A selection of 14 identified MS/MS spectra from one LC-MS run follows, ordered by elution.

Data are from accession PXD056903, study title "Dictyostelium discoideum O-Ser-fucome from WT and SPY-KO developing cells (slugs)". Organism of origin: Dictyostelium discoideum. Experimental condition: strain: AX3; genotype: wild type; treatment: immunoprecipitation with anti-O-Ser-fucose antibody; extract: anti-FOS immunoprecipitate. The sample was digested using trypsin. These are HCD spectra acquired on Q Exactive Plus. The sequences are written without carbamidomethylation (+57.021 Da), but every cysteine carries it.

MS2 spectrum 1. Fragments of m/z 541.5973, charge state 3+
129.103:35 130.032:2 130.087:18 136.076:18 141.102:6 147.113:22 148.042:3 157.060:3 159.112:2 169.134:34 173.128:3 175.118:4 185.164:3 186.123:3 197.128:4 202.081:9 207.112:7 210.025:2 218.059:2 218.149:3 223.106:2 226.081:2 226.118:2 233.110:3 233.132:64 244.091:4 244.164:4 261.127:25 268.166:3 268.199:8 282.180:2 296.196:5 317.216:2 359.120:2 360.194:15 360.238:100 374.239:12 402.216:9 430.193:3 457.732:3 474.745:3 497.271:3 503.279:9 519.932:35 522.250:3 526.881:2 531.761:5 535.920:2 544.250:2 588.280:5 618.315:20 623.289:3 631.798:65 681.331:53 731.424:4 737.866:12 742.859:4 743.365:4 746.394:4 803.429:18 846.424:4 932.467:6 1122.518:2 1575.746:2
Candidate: M[Oxidation]LVSNEEGKDEGGIK with an M+1 precursor
Match probability: 99%
Peak labels:
  147.113 y1
  317.216 y3
  159.112 y3++
  374.239 y4
  503.279 y5
  618.315 y6
  746.394 y7
  803.429 y8
  402.216 y8++
  932.467 y9
  588.280 y11++
  631.798 y12++
  681.331 y13++
  737.866 y14++
  261.127 b2
  360.194 b3
  129.103 y1-H2O
  130.087 y1-NH3
  457.732 y9-H2O++
  522.250 y10-H2O++
  623.289 y12-NH3++
  197.128 b2-CH4SO
  296.196 b3-CH4SO
  497.271 b5-CH4SO
  544.250 b5-NH3
  233.132 a2
  519.932 p-CH4SO+++
  186.123 internal GK
  202.081 internal SN
  226.081 internal NE-H2O
  244.091 internal NE
  359.120 internal DEGG
  430.193 internal VSNE

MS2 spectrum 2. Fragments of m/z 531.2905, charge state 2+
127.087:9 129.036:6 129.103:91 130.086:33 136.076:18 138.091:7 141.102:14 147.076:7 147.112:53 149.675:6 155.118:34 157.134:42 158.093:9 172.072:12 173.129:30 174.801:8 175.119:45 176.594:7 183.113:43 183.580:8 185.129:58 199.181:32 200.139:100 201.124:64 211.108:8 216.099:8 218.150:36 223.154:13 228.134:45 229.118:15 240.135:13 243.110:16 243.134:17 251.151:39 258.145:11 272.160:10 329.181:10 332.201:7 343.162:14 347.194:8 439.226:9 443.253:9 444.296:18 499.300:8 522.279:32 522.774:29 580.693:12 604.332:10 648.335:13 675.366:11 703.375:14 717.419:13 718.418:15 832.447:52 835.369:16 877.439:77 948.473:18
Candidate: NLDLEKEAK with an M+2 precursor
Match probability: 99%
Peak labels:
  147.112 y1
  218.150 y2
  347.194 y3
  604.332 y5
  717.419 y6
  832.447 y7
  228.134 b2
  343.162 b3
  129.103 y1-H2O
  130.086 y1-NH3
  201.124 y2-NH3
  329.181 y3-H2O
  211.108 b2-NH3
  439.226 b4-NH3
  200.139 a2
  718.418 y6 isotope

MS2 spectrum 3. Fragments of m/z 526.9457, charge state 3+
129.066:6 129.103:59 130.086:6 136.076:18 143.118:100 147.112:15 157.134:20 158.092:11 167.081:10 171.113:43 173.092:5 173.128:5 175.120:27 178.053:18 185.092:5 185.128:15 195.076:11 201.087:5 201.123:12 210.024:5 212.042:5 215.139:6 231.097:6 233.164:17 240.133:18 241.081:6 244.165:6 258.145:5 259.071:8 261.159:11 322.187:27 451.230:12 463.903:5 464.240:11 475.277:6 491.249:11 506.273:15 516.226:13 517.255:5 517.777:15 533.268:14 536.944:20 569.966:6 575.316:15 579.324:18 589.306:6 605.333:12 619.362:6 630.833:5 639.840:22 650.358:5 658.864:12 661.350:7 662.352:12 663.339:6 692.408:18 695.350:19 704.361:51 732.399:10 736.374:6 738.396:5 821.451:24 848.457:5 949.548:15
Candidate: AVEEAEKEIKEFR with an M+1 precursor
Match probability: 99%
Peak labels:
  175.120 y1
  322.187 y2
  451.230 y3
  579.324 y4
  692.408 y5
  821.451 y6
  949.548 y7
  475.277 y7++
  575.316 y9++
  639.840 y10++
  704.361 y11++
  171.113 b2
  158.092 y1-NH3
  630.833 y10-H2O++
  695.350 y11-H2O++
  491.249 b9-H2O++
  143.118 a2
  173.092 internal EA-CO
  201.087 internal EA
  240.133 internal EK-H2O
  258.145 internal EK

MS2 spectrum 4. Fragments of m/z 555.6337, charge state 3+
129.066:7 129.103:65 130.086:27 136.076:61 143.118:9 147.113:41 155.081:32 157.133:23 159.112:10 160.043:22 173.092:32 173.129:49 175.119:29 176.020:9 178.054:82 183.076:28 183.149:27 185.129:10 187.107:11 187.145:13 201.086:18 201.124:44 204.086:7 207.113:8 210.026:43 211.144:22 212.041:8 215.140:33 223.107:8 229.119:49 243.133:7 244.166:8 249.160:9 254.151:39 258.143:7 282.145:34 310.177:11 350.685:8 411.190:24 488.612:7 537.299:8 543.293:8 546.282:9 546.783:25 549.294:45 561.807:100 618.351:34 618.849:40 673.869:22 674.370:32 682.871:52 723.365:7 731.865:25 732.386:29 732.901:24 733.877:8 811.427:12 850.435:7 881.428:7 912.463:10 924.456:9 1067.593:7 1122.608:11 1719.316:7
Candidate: EAVELPLTHHNLYK with an M+1 precursor
Match probability: 99%
Peak labels:
  147.113 y1
  310.177 y2
  537.299 y4
  674.370 y5
  811.427 y6
  912.463 y7
  1122.608 y9
  561.807 y9++
  618.351 y10++
  682.871 y11++
  201.086 b2
  129.103 y1-H2O
  130.086 y1-NH3
  673.869 y11-H2O++
  183.076 b2-H2O
  282.145 b3-H2O
  411.190 b4-H2O
  173.092 a2
  549.294 p-H2O+++
  136.076 imm(Y)
  618.849 y10++ isotope

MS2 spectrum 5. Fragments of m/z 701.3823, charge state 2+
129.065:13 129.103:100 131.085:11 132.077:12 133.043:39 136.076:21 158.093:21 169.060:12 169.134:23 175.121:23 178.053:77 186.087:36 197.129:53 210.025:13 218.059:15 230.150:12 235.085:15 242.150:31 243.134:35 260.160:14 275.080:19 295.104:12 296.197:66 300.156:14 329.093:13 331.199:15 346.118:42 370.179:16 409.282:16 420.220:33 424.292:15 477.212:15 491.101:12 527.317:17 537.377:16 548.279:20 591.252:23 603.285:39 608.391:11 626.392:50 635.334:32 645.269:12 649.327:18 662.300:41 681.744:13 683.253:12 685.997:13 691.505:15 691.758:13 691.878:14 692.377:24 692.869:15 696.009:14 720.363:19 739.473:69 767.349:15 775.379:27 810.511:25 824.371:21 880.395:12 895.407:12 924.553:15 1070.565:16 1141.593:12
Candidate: TTKPVVIANCGQL with an M+1 precursor
Match probability: 98%
Peak labels:
  260.160 y2
  477.212 y4
  591.252 y5
  662.300 y6
  775.379 y7
  1070.565 y10
  331.199 b3
  527.317 b5
  626.392 b6
  739.473 b7
  810.511 b8
  924.553 b9
  1141.593 b11
  635.334 b12++
  242.150 y2-H2O
  243.134 y2-NH3
  300.156 y3-NH3
  645.269 y6-NH3
  691.878 p-H2O++
  692.377 p-NH3++
  296.197 internal PVV
  346.118 internal ANC
  409.282 internal PVVI
  424.292 internal KPVV
  133.043 imm(C(cam))

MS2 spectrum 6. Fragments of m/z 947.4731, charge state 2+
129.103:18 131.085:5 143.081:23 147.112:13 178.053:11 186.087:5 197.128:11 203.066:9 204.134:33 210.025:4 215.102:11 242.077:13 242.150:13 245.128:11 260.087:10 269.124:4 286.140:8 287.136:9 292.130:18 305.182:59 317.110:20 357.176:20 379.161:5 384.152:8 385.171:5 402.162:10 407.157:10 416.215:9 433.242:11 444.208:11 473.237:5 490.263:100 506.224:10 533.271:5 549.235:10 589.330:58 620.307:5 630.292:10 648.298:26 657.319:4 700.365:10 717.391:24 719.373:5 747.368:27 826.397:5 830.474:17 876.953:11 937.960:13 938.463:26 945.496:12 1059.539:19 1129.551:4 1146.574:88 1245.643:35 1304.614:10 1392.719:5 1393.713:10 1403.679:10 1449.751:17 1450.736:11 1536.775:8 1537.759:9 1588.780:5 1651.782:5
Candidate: AAVDSGFVSNDLQVGQTGK with an M+1 precursor
Match probability: 99%
Peak labels:
  147.112 y1
  204.134 y2
  305.182 y3
  433.242 y4
  490.263 y5
  589.330 y6
  717.391 y7
  830.474 y8
  945.496 y9
  1059.539 y10
  1146.574 y11
  1245.643 y12
  1392.719 y13
  1536.775 y15
  1651.782 y16
  826.397 y16++
  143.081 b2
  242.150 b3
  357.176 b4
  444.208 b5
  648.298 b7
  747.368 b8
  1304.614 b13
  1403.679 b14
  129.103 y1-H2O
  416.215 y4-NH3
  473.237 y5-NH3
  700.365 y7-NH3
  1129.551 y11-NH3
  630.292 b7-H2O
  620.307 a7
  719.373 a8
  937.960 p-H2O++
  938.463 p-NH3++
  186.087 internal GQ
  203.066 internal DS
  215.102 internal VD
  242.077 internal DSG-H2O
  260.087 internal DSG
  269.124 internal GQT-H2O
  286.140 internal AVD
  287.136 internal GQT
  292.130 internal SGF
  317.110 internal SND
  407.157 internal DSGF
  1393.713 y13 isotope

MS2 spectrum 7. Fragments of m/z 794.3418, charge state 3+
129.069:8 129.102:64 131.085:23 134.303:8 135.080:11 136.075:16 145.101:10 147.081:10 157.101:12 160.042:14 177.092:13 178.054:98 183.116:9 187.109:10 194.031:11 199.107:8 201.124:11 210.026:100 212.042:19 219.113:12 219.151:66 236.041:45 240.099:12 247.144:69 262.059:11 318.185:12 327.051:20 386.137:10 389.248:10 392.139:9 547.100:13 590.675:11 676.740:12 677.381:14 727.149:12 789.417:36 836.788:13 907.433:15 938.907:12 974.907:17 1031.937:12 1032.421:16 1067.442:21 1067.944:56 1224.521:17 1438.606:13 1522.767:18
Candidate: VFANSM[Oxidation]FEDVDSDDDKCITR with an M+1 precursor
Match probability: 90%
Peak labels:
  389.248 y3
  677.381 y5
  907.433 y7
  1224.521 y10
  1438.606 y12
  974.907 y16++
  1031.937 y17++
  1067.442 y18++
  247.144 b2
  318.185 b3
  219.151 a2
  1067.944 y18++ isotope

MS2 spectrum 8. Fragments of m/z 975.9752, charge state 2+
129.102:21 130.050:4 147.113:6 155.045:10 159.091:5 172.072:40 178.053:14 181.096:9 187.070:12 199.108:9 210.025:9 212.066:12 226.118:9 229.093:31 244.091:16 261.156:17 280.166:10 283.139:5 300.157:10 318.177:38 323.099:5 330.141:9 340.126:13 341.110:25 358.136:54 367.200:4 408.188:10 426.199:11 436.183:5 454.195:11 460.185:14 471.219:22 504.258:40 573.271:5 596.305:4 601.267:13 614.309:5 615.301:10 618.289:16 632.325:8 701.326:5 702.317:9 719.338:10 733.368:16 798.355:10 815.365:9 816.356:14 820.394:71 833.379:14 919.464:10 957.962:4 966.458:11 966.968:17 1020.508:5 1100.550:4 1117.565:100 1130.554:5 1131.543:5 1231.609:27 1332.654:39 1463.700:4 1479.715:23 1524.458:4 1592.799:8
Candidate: NGGELFTNPTVSTQWGNK with an M+1 precursor
Match probability: 99%
Peak labels:
  147.113 y1
  261.156 y2
  318.177 y3
  504.258 y4
  733.368 y6
  820.394 y7
  919.464 y8
  1020.508 y9
  1117.565 y10
  1231.609 y11
  1332.654 y12
  1479.715 y13
  1592.799 y14
  172.072 b2
  229.093 b3
  358.136 b4
  471.219 b5
  618.289 b6
  719.338 b7
  833.379 b8
  1130.554 b11
  129.102 y1-H2O
  155.045 b2-NH3
  212.066 b3-NH3
  340.126 b4-H2O
  341.110 b4-NH3
  454.195 b5-NH3
  601.267 b6-NH3
  701.326 b7-H2O
  702.317 b7-NH3
  815.365 b8-H2O
  816.356 b8-NH3
  330.141 a4
  966.458 p-H2O++
  181.096 internal PT-H2O
  187.070 internal GE
  199.108 internal PT
  244.091 internal GGE
  300.157 internal GEL
  159.091 imm(W)
  966.968 p-H2O++ isotope

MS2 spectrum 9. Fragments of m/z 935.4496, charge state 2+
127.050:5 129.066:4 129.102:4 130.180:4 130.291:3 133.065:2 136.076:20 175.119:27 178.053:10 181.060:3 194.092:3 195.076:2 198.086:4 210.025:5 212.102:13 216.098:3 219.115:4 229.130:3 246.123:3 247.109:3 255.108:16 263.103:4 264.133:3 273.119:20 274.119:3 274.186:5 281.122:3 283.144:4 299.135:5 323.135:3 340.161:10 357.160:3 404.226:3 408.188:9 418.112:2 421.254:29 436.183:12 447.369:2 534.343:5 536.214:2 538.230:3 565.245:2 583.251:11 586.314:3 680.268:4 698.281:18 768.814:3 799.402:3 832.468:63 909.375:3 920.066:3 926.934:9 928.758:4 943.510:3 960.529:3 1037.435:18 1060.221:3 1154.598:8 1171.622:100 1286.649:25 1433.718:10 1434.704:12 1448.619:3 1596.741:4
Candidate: GSQYFDPNQPNSIFVR with an M+1 precursor
Match probability: 99%
Peak labels:
  175.119 y1
  274.186 y2
  421.254 y3
  534.343 y4
  832.468 y7
  960.529 y8
  1171.622 y10
  586.314 y10++
  1286.649 y11
  1433.718 y12
  273.119 b3
  436.183 b4
  583.251 b5
  698.281 b6
  909.375 b8
  1037.435 b9
  404.226 y3-NH3
  943.510 y8-NH3
  1154.598 y10-NH3
  127.050 b2-H2O
  255.108 b3-H2O
  565.245 b5-H2O
  680.268 b6-H2O
  408.188 a4
  198.086 internal SQ-H2O
  212.102 internal PN
  216.098 internal SQ
  263.103 internal FD
  281.122 internal PNS-H2O
  299.135 internal PNS
  340.161 internal PNQ
  136.076 imm(Y)

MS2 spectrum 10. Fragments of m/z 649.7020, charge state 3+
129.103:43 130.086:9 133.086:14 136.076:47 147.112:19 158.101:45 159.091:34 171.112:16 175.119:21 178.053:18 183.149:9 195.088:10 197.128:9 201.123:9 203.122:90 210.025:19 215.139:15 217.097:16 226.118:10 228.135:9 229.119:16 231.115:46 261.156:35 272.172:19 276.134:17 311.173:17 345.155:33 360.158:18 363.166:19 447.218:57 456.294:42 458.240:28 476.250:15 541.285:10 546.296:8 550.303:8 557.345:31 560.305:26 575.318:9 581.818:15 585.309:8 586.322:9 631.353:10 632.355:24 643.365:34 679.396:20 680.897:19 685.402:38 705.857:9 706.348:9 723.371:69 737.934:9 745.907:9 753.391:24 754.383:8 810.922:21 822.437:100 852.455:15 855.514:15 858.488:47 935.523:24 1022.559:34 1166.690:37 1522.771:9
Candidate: MVELLGHPTIAVQTPALR with an M+1 precursor
Match probability: 99%
Peak labels:
  175.119 y1
  456.294 y4
  557.345 y5
  685.402 y6
  855.514 y8
  1166.690 y11
  680.897 y13++
  858.488 y16++
  231.115 b2
  360.158 b3
  586.322 b5
  546.296 b10++
  581.818 b11++
  631.353 b12++
  745.907 b14++
  203.122 a2
  643.365 p-H2O+++

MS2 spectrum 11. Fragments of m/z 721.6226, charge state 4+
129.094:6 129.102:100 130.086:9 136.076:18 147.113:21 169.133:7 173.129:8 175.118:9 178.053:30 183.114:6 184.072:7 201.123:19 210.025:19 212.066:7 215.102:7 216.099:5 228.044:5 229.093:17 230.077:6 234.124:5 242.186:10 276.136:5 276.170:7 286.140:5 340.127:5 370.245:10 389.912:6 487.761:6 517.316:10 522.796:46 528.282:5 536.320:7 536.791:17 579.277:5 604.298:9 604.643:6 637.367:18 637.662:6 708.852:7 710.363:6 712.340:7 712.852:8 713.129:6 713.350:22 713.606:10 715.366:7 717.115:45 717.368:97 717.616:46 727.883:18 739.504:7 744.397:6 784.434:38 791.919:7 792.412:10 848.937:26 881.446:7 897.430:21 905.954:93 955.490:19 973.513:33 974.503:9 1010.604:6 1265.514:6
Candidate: LKQFLDNNVNNQEEADLIFTNFKK with an M+1 precursor
Match probability: 99%
Peak labels:
  147.113 y1
  536.320 y4
  637.367 y5
  784.434 y6
  1010.604 y8
  727.883 y12++
  791.919 y13++
  528.282 y13+++
  848.937 y14++
  905.954 y15++
  604.298 y15+++
  955.490 y16++
  713.350 y18+++
  242.186 b2
  370.245 b3
  517.316 b4
  973.513 b8
  536.791 b9++
  129.102 y1-H2O
  130.086 y1-NH3
  897.430 y15-NH3++
  717.115 p-NH3++++
  216.099 internal TN
  229.093 internal NN
  230.077 internal DN
  276.136 internal QF
  276.170 internal FK
  717.368 p-NH3++++ isotope
  717.616 p-NH3++++ 2nd isotope

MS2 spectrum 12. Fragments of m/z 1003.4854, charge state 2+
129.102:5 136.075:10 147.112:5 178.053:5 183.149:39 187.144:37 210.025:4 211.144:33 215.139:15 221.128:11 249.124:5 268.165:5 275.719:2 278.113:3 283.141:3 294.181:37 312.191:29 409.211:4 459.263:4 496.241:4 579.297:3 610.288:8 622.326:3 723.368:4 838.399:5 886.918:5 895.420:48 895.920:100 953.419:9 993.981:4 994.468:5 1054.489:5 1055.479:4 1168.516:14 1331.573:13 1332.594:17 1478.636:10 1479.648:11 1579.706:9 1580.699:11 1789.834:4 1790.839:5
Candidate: TIPLTFYNTDDLNSDFK with an M+2 precursor
Match probability: 99%
Peak labels:
  147.112 y1
  294.181 y2
  409.211 y3
  496.241 y4
  610.288 y5
  723.368 y6
  838.399 y7
  953.419 y8
  1054.489 y9
  1168.516 y10
  1331.573 y11
  1478.636 y12
  1579.706 y13
  1789.834 y15
  895.420 y15++
  215.139 b2
  312.191 b3
  129.102 y1-H2O
  886.918 y15-NH3++
  187.144 a2
  993.981 p-NH3++
  183.149 internal IP-CO
  211.144 internal IP
  221.128 internal TF-CO
  249.124 internal TF
  278.113 internal YN
  459.263 internal PLTF
  622.326 internal PLTFY
  136.075 imm(Y)
  895.920 y15++ isotope
  1479.648 y12 isotope
  1580.699 y13 isotope
  1790.839 y15 isotope

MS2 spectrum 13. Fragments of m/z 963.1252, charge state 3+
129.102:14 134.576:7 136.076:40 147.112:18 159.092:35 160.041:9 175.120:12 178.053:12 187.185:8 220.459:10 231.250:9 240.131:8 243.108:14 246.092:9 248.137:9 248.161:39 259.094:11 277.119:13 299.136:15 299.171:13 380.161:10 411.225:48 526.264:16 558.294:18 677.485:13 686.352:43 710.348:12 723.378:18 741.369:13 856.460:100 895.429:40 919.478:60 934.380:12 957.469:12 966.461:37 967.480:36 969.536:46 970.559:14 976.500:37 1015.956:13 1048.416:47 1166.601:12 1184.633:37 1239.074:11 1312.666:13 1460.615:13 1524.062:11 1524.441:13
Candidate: YSFEEFMNPSNINQSQIGLQFYTK with an M+2 precursor
Match probability: 90%
Peak labels:
  147.112 y1
  248.161 y2
  411.225 y3
  558.294 y4
  686.352 y5
  856.460 y7
  969.536 y8
  1184.633 y10
  919.478 y16++
  976.500 y17++
  1048.416 b8
  129.102 y1-H2O
  380.161 b3-H2O
  243.108 internal NQ
  246.092 internal MN
  259.094 internal EE
  277.119 internal FE
  299.136 internal NPS
  299.171 internal QIG
  526.264 internal PSNIN
  136.076 imm(Y)

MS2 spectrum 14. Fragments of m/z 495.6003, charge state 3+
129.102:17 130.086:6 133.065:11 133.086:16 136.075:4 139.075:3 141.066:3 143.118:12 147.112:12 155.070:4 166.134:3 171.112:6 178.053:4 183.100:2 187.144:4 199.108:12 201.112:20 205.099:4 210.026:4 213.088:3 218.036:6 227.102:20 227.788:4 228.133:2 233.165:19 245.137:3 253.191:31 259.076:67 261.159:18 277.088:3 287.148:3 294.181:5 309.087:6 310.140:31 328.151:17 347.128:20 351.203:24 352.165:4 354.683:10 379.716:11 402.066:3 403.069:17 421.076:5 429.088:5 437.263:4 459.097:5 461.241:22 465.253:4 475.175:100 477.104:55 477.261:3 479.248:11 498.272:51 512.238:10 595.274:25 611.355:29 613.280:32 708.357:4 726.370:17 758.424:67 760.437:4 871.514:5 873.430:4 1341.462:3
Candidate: VADPETIFLFGFK with an M+1 precursor
Match probability: 99%
Peak labels:
  147.112 y1
  294.181 y2
  351.203 y3
  498.272 y4
  611.355 y5
  758.424 y6
  379.716 y6++
  871.514 y7
  171.112 b2
  512.238 b5
  613.280 b6
  726.370 b7
  873.430 b8
  129.102 y1-H2O
  130.086 y1-NH3
  595.274 b6-H2O
  708.357 b7-H2O
  143.118 a2
  310.140 internal PET-H2O
  328.151 internal PET
  352.165 internal FGF
  465.253 internal FLFG